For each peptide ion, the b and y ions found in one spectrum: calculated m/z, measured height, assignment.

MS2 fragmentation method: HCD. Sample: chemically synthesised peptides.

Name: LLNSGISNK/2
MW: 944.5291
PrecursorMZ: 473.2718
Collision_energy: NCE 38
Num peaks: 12
147.113 196 y1
227.175 302 b2
261.156 388 y2
341.218 41 b3
348.188 999 y3
428.250 4 b4
461.272 124 y4
485.272 13 b5
518.293 253 y5
605.325 308 y6
719.368 485 y7
832.452 118 y8

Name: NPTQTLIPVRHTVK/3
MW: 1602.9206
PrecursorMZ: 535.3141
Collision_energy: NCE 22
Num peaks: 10
147.113 90 y1
212.103 289 b2
418.759 358 y7++
441.209 77 b4
475.301 443 y8++
531.843 379 y9++
582.367 901 y10++
646.396 630 y11++
696.920 999 y12++
836.510 107 y7

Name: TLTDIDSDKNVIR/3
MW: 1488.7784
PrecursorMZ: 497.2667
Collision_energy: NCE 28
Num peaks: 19
175.119 24 y1
215.139 129 b2
288.203 8 y2
315.208 9 y5++
316.187 8 b3
387.271 5 y3
416.238 41 y7++
473.751 40 y8++
501.314 29 y4
530.293 126 y9++
587.807 114 y10++
629.409 13 y5
638.331 999 y11++
659.325 22 b6
694.873 56 y12++
744.436 13 y6
831.468 27 y7
946.495 30 y8
1059.579 9 y9

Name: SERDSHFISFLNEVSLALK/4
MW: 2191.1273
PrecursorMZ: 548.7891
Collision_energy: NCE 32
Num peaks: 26
147.113 119 y1
260.197 145 y2
266.179 29 y5++
315.713 29 y6++
331.234 221 y3
356.654 128 b6++
373.183 17 b3
430.188 366 b7++
444.318 122 y4
486.730 329 b8++
488.210 43 b4
521.579 19 b13+++
530.246 490 b9++
531.350 999 y5
603.781 348 b10++
630.419 380 y6
660.323 236 b11++
712.301 140 b6
717.344 312 b12++
759.461 163 y7
781.865 215 b13++
859.369 77 b7
873.504 115 y8
972.453 112 b8
1059.485 28 b9
1206.554 25 b10

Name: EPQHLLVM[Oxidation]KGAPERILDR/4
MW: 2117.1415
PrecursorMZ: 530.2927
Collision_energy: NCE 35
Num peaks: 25
175.119 323 y1
227.103 11 b2
290.146 20 y2
300.175 7 y7+++
336.711 71 y5++
385.560 47 y10+++
403.230 41 y3
434.571 100 y11+++
449.759 135 y7++
467.594 65 y12+++
485.277 92 y8++
492.220 12 b4
505.289 49 y13+++
513.788 999 y9++
516.314 45 y4
542.984 20 y14+++
577.836 517 y10++
588.670 105 y15+++
610.342 20 b16+++
651.353 169 y11++
700.888 61 y12++
718.388 15 b6
757.430 43 y13++
813.972 27 y14++
882.501 36 y15++

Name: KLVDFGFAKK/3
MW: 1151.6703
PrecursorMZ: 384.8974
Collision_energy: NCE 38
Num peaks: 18
147.113 645 y1
173.626 26 y3++
242.186 179 b2
247.160 160 y4++
275.208 796 y2
275.671 47 y5++
341.255 303 b3
346.245 867 y3
349.205 22 y6++
404.224 29 b7++
456.282 999 b4
493.313 331 y4
550.335 572 y5
603.350 63 b5
660.372 48 b6
697.403 205 y6
812.430 241 y7
911.499 72 y8

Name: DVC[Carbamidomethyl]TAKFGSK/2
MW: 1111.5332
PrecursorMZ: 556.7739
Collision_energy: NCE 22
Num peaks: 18
147.113 51 y1
215.103 196 b2
234.145 22 y2
291.166 47 y3
375.133 142 b3
438.235 96 y4
449.726 999 y8++
476.181 29 b4
499.260 410 y9++
547.218 52 b5
566.330 90 y5
637.367 138 y6
675.313 11 b6
738.414 284 y7
822.381 37 b7
879.403 13 b8
898.445 375 y8
966.435 30 b9

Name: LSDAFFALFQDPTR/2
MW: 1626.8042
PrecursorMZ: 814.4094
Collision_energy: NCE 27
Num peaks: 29
175.119 31 y1
201.123 98 b2
276.167 16 y2
316.150 335 b3
373.219 549 y3
387.187 365 b4
438.732 5 y7++
488.246 402 y4
534.256 343 b5
547.785 27 y9++
616.305 432 y5
656.838 5 y11++
681.324 159 b6
714.351 9 y12++
752.361 268 b7
757.867 6 y13++
763.373 999 y6
865.445 144 b8
876.457 714 y7
947.495 886 y8
1012.514 51 b9
1094.563 957 y9
1140.572 26 b10
1241.631 380 y10
1255.599 26 b11
1312.668 66 y11
1427.695 72 y12
1453.700 3 b13
1514.727 28 y13

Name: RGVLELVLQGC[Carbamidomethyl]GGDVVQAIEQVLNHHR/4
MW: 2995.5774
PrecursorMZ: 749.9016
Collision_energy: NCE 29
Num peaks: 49
175.119 63 y1
225.122 21 y3++
278.166 14 b5++
282.143 12 y4++
312.178 64 y2
334.708 87 b6++
384.242 255 b7++
426.282 23 b4
440.784 121 b8++
449.237 40 y3
504.814 31 b9++
516.770 9 y8++
533.324 84 b10++
555.325 195 b5
563.280 54 y4
573.312 18 y9++
591.311 7 y16+++
608.831 29 y10++
644.655 94 y17+++
663.662 27 y18+++
668.409 535 b6
672.860 97 y11++
676.364 48 y5
706.348 61 y19+++
722.394 123 y12++
727.875 21 b14++
744.043 112 y20+++
767.477 999 b7
771.929 95 y13++
775.432 23 y6
777.409 22 b15++
829.442 68 y14++
857.953 142 y15++
880.561 325 b8
886.464 410 y16++
903.491 30 y7
928.492 12 y25+++
966.479 224 y17++
983.033 18 b19++
994.990 867 y18++
1008.620 102 b9
1032.533 60 y8
1059.019 213 y19++
1065.641 48 b10
1115.561 126 y20++
1145.617 19 y9
1216.655 39 y10
1344.713 31 y11
1443.781 14 y12

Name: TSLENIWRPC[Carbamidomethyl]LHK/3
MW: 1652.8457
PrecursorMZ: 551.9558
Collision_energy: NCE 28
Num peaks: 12
147.113 126 y1
189.087 193 b2
405.724 18 y6++
498.763 89 y7++
555.305 65 y8++
612.327 244 y9++
654.339 58 y5
676.848 556 y10++
733.390 999 y11++
776.906 457 y12++
810.440 17 y6
996.520 44 y7